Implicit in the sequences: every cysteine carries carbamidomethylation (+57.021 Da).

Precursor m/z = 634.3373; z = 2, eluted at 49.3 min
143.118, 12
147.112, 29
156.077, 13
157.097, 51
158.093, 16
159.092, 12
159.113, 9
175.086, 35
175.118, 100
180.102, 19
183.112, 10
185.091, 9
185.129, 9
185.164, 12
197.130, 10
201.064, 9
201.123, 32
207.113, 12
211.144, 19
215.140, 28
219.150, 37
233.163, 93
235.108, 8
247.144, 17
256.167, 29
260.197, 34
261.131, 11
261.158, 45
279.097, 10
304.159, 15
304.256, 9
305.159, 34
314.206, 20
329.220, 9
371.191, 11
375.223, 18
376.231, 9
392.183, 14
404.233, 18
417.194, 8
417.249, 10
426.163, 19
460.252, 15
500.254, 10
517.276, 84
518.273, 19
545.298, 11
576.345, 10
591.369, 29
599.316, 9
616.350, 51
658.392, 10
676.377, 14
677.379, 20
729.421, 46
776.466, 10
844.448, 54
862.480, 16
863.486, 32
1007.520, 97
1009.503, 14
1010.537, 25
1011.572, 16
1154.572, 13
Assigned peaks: 157.10 VG internal | 158.09 y1-NH3 | 175.12 y1 | 233.16 a2 | 261.16 b2 | 279.10 YD internal | 304.16 y2 | 392.18 YDL internal | 426.16 FYD internal | 460.25 y4 | 500.25 y5-NH3 | 517.28 y5 | 599.32 y6-NH3 | 616.35 y6 | 729.42 y7 | 844.45 y8 | 1007.52 y9 | 1154.57 y10
Sequence: LFYDLVGGVER
P(correct): 0.99
Bonds covered: 9 of 10; From protein: Calaxin (CLXN, Q9HAE3); Location: 31-41; Organism: Homo sapiens; Observed mass: 1266.660 Da

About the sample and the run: Taxonomy: Homo sapiens. enzyme=trypsin. Measured on Q Exactive HF.